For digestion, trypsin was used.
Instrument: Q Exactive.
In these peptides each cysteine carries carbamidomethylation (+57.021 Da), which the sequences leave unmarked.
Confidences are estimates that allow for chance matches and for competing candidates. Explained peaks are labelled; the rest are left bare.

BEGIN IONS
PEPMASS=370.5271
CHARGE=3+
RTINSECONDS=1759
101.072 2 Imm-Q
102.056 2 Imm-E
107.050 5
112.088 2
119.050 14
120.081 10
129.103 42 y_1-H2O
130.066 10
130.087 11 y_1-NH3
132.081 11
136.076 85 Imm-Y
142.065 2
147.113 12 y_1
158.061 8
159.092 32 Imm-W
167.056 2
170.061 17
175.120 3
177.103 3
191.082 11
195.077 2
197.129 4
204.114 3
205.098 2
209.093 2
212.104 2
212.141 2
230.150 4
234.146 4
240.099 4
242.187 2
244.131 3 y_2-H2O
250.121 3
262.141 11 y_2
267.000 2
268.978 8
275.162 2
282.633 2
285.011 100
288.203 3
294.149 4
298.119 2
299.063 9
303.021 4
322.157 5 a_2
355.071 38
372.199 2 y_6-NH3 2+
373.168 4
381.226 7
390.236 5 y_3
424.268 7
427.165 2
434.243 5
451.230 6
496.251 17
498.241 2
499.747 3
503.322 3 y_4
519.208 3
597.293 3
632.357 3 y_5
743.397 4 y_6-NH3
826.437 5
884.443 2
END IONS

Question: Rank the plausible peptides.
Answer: YWQELKDK
Assignment confidence: 0.99

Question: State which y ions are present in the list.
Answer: y1, y2, y3, y4 and y5.

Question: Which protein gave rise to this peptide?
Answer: NADPH-dependent glutamate synthase (sudA, A0A0B7GTF1, Treponema phagedenis), residues 21 to 28.

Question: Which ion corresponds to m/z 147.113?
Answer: The identity of the m/z 147.113 peak is y_1: the last residue (K), charge 1+.